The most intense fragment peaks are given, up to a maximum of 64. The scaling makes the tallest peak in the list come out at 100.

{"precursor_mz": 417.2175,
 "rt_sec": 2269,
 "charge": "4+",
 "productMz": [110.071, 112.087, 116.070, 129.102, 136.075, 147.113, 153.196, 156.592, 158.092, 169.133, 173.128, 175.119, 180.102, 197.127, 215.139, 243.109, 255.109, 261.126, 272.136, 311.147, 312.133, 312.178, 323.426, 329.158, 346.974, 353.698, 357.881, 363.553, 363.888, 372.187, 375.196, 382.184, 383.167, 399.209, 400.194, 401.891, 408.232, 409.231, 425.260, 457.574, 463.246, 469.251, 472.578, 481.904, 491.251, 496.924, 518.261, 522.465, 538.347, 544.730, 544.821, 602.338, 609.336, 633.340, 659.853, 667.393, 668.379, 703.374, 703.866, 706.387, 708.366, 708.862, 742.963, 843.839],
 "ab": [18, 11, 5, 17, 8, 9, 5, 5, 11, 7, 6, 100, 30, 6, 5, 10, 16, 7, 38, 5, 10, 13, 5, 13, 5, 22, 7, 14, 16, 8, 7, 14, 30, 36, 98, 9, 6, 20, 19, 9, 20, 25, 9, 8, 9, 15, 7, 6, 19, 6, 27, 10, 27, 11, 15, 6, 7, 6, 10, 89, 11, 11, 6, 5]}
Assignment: LM(ox)SDDKRHELIHR
Certainty: firm, 99%
Modified residues: oxidation on M2; Calculated mass: 1664.8417 Da; Precursor mass error: -0.5 ppm; Explained intensity: 33%; Source protein: Malate dehydrogenase, mitochondrial (MDH1, P17505); Protein positions: 211-223; Taxon: Saccharomyces cerevisiae
Annotation:
110.071 H immonium
112.087 R-NH3 immonium
156.592 y2 2+
158.092 y1-NH3
175.119 y1
197.127 b2-CH4SO
261.126 b2
312.178 y2
363.553 y8 3+
363.888 y8 3+ isotope
401.891 y9 3+
408.232 y3-NH3
425.260 y3
469.251 y11 3+
518.261 y12 3+
538.347 y4
544.821 y8 2+
602.338 y9 2+
659.853 y10 2+
667.393 y5
703.374 y11 2+

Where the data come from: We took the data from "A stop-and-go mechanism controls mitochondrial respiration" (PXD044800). Sample source (organism): Saccharomyces cerevisiae. Sample conditions: material: mitochondria. The digest was prepared with trypsin. The instrument in this experiment was Orbitrap Exploris 480.